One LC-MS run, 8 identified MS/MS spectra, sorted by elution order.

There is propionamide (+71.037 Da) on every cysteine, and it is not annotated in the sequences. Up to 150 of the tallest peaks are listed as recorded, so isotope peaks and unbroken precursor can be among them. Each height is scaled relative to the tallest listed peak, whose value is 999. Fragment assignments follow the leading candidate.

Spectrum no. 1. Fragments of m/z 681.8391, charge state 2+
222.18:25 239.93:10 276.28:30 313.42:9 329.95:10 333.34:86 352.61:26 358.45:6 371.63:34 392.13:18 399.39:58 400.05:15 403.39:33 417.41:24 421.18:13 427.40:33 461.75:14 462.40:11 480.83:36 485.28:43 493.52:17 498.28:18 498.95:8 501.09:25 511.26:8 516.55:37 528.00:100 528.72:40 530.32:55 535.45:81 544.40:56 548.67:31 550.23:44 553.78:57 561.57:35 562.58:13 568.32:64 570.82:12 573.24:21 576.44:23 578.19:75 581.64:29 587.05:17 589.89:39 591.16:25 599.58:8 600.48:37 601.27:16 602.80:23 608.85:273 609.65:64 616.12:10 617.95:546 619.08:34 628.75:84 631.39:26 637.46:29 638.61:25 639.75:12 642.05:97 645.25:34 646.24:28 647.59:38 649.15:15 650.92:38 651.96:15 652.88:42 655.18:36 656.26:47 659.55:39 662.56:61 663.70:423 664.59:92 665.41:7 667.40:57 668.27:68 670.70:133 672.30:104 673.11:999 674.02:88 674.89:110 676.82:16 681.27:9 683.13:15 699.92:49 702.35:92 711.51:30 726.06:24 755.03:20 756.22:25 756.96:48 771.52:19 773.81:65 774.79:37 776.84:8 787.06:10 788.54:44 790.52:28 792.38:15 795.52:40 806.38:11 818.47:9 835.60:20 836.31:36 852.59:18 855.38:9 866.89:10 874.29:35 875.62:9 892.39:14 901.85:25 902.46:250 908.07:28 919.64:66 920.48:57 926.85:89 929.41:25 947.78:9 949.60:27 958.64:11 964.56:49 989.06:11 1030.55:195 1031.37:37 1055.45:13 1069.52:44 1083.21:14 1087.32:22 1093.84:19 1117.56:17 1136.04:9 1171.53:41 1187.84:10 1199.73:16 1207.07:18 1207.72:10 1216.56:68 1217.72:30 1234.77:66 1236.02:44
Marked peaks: 276.28: y2, 333.34: y3, 399.39: b3, 535.45: b9-H2O 2+, 608.85: b10 2+, 673.11: prec-H2O 2+, 902.46: b7, 964.56: y8, 1030.55: b8, 1031.37: b8 13C, 1069.52: b9-H2O, 1216.56: b10, 1217.72: b10 13C
Best candidate: RIEEMNEKGEK, probability 99%
Elemental formula: C55H95N17O21S
Matched intensity: 30%
Backbone bonds with an ion: 5 of 10

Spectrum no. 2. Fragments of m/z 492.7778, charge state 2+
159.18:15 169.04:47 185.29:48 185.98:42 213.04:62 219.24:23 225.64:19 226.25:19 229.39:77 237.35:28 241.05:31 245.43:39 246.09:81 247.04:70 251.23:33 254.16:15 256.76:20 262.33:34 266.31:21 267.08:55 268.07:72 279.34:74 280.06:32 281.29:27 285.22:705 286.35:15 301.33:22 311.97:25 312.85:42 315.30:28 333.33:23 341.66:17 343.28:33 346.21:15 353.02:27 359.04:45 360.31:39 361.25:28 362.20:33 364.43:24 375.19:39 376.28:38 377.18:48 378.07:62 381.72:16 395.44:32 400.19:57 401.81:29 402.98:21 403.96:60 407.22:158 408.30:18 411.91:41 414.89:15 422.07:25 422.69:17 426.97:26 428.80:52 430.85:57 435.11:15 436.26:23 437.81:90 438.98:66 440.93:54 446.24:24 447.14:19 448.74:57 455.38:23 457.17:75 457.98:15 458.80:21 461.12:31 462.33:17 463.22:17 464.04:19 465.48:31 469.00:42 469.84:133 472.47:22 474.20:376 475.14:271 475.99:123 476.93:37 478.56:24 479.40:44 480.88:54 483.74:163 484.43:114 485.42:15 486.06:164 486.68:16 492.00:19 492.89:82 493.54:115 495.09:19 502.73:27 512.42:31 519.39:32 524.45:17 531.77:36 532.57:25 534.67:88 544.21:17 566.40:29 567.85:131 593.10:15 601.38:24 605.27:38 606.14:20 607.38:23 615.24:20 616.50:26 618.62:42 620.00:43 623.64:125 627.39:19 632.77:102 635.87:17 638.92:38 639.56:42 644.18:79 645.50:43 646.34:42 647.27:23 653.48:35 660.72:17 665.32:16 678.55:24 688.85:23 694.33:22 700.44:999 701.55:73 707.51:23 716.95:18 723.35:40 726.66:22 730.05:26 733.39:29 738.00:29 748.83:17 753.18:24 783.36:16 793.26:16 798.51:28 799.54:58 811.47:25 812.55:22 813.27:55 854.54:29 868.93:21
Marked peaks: 262.33: y2, 285.22: b3, 375.19: y3, 474.20: y4, 483.74: prec-H2O 2+, 700.44: y6, 701.55: y6 13C, 723.35: b7, 799.54: y7
Best candidate: NAVPEVLSR, probability 95%
Elemental formula: C42H73N13O14
Matched intensity: 30%
Backbone bonds with an ion: 5 of 8

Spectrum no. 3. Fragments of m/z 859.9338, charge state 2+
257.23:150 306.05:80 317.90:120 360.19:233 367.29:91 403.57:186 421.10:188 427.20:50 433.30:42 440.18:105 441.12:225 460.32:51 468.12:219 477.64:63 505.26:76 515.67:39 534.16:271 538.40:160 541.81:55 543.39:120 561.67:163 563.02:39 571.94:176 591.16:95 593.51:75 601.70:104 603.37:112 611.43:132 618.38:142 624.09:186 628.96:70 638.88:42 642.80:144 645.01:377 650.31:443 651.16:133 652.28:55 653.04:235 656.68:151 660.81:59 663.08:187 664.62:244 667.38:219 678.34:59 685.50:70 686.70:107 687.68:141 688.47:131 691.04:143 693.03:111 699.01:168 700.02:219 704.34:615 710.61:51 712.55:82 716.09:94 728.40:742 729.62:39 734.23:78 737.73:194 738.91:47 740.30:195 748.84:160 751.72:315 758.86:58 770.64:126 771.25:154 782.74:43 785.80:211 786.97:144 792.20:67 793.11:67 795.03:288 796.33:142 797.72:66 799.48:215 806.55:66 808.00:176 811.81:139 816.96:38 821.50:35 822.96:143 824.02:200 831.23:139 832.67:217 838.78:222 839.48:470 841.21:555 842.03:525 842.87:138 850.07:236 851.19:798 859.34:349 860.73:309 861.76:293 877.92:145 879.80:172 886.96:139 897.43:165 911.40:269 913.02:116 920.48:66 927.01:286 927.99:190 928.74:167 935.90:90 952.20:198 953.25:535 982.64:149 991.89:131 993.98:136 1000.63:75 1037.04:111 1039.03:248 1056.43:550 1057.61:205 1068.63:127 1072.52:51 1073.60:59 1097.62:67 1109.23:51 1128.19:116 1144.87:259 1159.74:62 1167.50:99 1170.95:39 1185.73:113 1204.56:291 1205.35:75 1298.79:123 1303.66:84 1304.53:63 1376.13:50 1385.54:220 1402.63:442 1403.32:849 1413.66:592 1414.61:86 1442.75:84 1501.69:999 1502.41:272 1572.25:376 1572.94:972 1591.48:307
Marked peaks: 306.05: b2, 421.10: b3, 534.16: b4, 593.51: y11 2+, 650.31: y12 2+, 663.08: b5, 728.40: y7, 792.20: b6, 851.19: prec-H2O 2+, 1056.43: y10, 1057.61: y10 13C, 1185.73: y11, 1204.56: b10, 1298.79: y12, 1303.66: b11, 1304.53: b11 13C, 1385.54: b12-NH3, 1402.63: b12, 1413.66: y13, 1414.61: y13 13C, 1501.69: b13, 1572.94: b14
Best candidate: MCDLEEAQGRVVVAK, probability 99%
Elemental formula: C71H123N21O24S2
Matched intensity: 28%
Backbone bonds with an ion: 11 of 14

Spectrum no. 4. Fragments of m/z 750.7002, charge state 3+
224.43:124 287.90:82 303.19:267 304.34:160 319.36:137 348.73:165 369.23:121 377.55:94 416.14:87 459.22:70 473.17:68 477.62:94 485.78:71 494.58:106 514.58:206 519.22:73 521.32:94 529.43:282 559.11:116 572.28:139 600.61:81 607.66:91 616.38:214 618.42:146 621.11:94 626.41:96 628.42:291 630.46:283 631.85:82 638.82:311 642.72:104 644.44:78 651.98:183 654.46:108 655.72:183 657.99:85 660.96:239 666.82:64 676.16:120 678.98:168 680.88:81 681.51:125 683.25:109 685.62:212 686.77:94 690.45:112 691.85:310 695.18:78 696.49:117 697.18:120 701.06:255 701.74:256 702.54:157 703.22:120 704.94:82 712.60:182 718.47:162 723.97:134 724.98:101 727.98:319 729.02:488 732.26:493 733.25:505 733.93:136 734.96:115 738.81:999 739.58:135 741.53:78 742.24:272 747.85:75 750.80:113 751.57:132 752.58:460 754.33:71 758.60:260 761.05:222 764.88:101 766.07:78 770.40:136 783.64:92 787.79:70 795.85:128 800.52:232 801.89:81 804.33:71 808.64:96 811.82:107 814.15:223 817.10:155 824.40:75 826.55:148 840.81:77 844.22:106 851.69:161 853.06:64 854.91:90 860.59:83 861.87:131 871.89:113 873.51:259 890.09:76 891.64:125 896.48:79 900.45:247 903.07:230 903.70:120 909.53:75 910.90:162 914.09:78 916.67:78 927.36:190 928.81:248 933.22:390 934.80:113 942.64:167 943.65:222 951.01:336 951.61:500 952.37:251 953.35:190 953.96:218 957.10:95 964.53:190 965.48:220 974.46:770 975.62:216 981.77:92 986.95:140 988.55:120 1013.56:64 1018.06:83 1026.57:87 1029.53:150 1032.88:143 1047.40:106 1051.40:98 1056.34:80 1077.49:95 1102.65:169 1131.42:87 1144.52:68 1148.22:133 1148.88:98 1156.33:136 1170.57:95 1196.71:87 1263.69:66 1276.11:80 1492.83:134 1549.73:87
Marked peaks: 287.90: b5 2+, 303.19: y2, 416.14: y3, 529.43: y4, 638.82: y11 2+, 695.18: y12 2+, 723.97: y13 2+, 741.53: y7-NH3, 758.60: y7, 804.33: b7, 873.51: y8, 903.07: y16 2+, 951.61: y17 2+, 974.46: b9 or b18 2+, 986.95: y18 2+, 1102.65: y10, 1263.69: b11, 1549.73: b14
Best candidate: YNAPKTEGICDNDGTALIQR, probability 99%
Elemental formula: C94H152N28O34S
Matched intensity: 16%
Backbone bonds with an ion: 15 of 19

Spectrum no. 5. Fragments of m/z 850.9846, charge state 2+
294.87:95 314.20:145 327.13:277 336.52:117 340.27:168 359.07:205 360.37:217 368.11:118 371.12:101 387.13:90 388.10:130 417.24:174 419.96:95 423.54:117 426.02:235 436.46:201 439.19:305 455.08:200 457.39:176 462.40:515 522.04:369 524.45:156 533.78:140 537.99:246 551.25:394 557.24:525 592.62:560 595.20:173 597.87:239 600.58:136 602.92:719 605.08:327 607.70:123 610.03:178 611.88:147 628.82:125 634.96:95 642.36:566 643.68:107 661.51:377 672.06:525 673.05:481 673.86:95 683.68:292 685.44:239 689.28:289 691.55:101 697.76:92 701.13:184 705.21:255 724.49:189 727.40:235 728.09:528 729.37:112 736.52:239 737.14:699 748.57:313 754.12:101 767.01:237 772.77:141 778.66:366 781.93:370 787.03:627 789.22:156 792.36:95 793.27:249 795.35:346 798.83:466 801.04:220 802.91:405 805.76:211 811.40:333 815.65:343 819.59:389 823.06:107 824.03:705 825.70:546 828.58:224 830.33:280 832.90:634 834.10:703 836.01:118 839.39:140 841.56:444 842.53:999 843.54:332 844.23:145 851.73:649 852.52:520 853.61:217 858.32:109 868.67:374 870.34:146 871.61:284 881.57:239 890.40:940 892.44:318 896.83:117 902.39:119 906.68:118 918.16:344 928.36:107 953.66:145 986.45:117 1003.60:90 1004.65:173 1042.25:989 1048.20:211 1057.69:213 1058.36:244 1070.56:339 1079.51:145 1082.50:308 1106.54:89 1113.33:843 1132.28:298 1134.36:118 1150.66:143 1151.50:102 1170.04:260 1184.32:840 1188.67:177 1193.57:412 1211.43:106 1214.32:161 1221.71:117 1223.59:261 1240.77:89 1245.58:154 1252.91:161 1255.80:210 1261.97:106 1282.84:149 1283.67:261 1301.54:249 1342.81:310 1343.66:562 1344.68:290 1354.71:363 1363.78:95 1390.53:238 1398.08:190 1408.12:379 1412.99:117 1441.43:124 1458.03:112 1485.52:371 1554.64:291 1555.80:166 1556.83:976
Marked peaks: 359.07: b3, 439.19: b4-NH3, 462.40: y4, 551.25: b5-H2O, 661.51: y6, 672.06: y13 2+, 736.52: y14 2+, 748.57: y7, 811.40: b7, 819.59: y8, 890.40: y9, 953.66: b9, 1003.60: y10, 1150.66: b11-H2O, 1151.50: b11-H2O 13C, 1221.71: b12-H2O, 1245.58: y12, 1342.81: y13
Best candidate: TKEPIEIAASKAPAFK, probability 99%
Elemental formula: C78H129N19O23
Matched intensity: 13%
Backbone bonds with an ion: 9 of 15

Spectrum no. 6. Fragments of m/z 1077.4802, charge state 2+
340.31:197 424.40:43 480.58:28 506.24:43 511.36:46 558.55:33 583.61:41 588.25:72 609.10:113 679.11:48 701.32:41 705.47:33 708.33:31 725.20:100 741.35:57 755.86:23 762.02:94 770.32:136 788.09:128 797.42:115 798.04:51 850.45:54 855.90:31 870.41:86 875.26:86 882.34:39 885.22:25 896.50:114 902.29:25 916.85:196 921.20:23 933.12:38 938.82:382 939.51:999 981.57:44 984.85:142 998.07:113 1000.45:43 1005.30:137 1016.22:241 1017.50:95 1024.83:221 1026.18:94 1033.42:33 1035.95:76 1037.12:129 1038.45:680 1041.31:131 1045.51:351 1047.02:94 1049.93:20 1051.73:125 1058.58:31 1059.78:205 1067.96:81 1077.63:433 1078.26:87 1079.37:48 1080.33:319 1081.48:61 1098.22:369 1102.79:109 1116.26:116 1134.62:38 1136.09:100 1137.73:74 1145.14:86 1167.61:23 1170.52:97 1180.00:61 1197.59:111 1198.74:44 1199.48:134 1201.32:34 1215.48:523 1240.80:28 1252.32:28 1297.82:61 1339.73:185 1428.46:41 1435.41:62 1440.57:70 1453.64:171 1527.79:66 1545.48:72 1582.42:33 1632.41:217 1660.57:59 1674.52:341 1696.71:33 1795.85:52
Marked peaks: 609.10: y5, 701.32: b7, 708.33: y6, 797.42: b8-H2O, 882.34: y7, 885.22: b9-NH3, 902.29: b9, 939.51: y8, 1000.45: b10-NH3, 1017.50: b10, 1038.45: y9, 1116.26: b11, 1197.59: b12-H2O, 1198.74: b12-H2O 13C, 1215.48: b12, 1339.73: y12, 1428.46: b14-H2O, 1453.64: y13, 1527.79: b15-H2O, 1674.52: b16, 1696.71: y15
Best candidate: TGDIANENSDVVGCVEM[Oxidation]GEK, probability 90%
Elemental formula: C85H140N24O37S2
Matched intensity: 35%
Backbone bonds with an ion: 11 of 19

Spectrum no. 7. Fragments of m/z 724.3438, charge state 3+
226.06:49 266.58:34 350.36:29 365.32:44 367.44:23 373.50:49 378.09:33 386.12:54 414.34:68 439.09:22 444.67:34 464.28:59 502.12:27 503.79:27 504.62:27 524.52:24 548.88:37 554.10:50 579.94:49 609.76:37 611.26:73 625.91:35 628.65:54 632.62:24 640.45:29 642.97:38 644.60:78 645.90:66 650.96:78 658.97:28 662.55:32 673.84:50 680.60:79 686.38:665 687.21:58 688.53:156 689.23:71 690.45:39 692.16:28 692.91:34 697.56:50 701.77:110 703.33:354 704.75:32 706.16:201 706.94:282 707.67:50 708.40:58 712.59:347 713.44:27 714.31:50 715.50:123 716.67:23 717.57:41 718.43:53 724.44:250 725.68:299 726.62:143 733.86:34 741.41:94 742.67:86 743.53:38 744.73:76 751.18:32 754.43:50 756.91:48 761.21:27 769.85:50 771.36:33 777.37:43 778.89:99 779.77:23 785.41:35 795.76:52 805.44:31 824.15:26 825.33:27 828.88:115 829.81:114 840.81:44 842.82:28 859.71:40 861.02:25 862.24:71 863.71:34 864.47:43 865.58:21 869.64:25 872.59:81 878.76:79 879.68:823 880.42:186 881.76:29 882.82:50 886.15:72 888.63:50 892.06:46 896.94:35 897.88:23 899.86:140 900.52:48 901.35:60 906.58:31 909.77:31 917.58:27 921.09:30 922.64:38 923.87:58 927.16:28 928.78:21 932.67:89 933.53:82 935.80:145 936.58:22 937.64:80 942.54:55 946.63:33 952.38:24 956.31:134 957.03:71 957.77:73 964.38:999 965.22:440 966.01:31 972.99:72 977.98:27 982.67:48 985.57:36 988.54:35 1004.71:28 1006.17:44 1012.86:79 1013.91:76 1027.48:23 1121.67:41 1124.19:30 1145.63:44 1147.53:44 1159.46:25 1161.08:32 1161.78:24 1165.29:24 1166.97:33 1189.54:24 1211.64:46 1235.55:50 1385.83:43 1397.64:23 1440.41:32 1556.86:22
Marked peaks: 414.34: b4, 686.38: y18 3+, 706.16: y6, 828.88: y14 2+, 879.68: y15 2+, 880.42: a8, 899.86: b16 2+, 935.80: y16 2+, 956.31: b17 2+, 964.38: y17 2+, 1121.67: y9
Best candidate: DKGITTYEAADHYAM[Oxidation]DIIK, probability 90%
Elemental formula: C95H147N23O33S
Matched intensity: 30%
Backbone bonds with an ion: 9 of 18

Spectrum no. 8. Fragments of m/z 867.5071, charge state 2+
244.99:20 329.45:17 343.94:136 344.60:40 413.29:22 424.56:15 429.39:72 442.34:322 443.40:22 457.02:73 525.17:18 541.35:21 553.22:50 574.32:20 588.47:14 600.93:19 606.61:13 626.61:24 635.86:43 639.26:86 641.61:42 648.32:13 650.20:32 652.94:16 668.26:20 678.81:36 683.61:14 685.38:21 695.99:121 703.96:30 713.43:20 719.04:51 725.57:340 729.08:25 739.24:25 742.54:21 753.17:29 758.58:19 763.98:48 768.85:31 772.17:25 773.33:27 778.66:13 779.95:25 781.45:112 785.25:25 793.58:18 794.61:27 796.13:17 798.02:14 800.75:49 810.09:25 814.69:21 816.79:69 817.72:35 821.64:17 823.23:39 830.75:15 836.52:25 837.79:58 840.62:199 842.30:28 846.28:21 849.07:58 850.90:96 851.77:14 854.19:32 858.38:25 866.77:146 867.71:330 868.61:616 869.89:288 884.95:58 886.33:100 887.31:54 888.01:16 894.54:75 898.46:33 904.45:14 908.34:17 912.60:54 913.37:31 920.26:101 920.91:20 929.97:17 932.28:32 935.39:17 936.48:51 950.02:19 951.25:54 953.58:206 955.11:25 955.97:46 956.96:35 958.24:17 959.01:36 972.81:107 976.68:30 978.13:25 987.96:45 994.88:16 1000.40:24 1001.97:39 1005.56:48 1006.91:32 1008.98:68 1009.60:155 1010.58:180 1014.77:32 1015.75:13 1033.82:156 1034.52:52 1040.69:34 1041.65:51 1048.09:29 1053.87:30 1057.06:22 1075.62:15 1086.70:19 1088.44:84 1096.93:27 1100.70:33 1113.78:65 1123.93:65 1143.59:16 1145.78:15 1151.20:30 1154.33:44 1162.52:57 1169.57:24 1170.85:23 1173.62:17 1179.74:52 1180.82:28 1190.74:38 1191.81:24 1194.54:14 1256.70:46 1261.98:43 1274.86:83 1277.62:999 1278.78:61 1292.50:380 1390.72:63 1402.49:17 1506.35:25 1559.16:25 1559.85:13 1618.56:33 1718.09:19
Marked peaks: 244.99: b2, 343.94: b3, 429.39: a4, 442.34: y4, 443.40: y4 13C, 541.35: y5, 639.26: y12 2+, 695.99: y13 2+, 725.57: y7, 781.45: b7, 840.62: y8, 894.54: b8, 936.48: y9-NH3, 953.58: y9, 1009.60: b9, 1088.44: b10-H2O, 1274.86: b12-H2O, 1277.62: y12, 1278.78: y12 13C, 1292.50: b12, 1390.72: y13
Best candidate: MLVIPNIIDPSVPIGR, probability 90%
Elemental formula: C79H136N20O21S
Matched intensity: 39%
Backbone bonds with an ion: 8 of 15

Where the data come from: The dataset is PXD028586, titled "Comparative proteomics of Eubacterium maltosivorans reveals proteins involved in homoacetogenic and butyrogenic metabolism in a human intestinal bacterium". Species of origin: Eubacterium maltosivorans. Protein cleavage by trypsin. The mass spectrometer used was LTQ Orbitrap, with CID as the fragmentation method. Fragment masses are of low resolution, good to about 0.5 m/z.